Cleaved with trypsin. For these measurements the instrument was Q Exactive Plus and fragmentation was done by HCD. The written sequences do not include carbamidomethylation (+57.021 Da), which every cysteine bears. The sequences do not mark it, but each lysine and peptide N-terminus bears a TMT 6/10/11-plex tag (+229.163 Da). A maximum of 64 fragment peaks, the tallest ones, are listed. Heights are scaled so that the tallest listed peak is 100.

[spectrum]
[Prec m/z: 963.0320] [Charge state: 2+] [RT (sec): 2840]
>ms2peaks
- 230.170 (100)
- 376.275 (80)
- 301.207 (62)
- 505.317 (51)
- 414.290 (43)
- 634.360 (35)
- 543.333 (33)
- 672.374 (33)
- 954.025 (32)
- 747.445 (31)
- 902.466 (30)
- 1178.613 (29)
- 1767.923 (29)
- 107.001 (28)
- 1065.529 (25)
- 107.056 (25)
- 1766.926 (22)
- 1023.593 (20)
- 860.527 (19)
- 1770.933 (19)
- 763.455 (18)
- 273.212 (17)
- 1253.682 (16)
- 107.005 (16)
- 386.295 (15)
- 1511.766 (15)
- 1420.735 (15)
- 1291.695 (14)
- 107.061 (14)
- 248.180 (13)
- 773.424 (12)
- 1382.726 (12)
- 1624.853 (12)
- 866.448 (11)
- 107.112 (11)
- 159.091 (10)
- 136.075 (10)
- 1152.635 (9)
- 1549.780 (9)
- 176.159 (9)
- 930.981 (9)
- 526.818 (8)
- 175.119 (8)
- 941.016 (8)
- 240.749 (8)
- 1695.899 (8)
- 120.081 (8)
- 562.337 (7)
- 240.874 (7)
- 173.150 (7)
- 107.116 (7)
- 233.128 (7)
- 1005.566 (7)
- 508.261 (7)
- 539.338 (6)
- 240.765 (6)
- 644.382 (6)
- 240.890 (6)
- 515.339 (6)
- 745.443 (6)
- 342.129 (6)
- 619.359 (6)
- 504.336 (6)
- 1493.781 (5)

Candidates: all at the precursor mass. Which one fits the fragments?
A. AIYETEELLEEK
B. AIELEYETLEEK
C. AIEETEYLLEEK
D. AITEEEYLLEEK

Option: C; peptide: AIEETEYLLEEK. The b and y ions that match come to 14 for A, 14 for B, 22 for C and 20 for D.

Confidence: near certain, 99%
Ion assignments: {"230.17": "cleaved tag", "376.28": "y1", "301.21": "b1", "505.32": "y2", "414.29": "b2", "634.36": "y3", "543.33": "b3", "672.37": "b4", "954.03": "parent-H2O++", "747.45": "y4", "902.47": "b6", "1178.61": "b8", "1065.53": "b7", "1023.59": "y6", "860.53": "y5", "273.21": "a1", "1253.68": "y8", "386.30": "a2", "1511.77": "y10", "1420.74": "b10", "1291.70": "b9", "773.42": "b5", "1382.73": "y9", "1624.85": "y11", "136.08": "imm Y", "1152.64": "y7", "1549.78": "b11", "644.38": "a4", "515.34": "a3"}